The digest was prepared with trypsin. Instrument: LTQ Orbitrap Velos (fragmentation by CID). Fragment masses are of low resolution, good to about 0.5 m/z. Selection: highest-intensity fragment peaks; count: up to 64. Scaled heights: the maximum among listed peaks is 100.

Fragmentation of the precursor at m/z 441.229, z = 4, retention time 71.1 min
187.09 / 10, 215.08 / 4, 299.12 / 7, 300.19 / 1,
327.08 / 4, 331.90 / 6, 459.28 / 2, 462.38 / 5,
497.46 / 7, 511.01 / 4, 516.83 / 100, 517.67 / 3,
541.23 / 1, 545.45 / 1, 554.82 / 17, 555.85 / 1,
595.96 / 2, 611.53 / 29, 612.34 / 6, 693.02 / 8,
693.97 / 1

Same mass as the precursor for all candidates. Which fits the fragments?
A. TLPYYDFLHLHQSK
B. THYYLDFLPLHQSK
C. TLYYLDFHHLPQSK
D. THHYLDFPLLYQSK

Best fit: C
Count of matched b and y ions: 3 for A, 1 for B, 11 for C and 4 for D.

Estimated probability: 0.99
Labelled peaks:
a2 187.09
b2 215.08
y8+++ 331.90
y11+++ 462.38
y8++ 497.46
y12+++ 516.83
b4 541.23
y9++ 554.82
y10++ 611.53
y11++ 693.02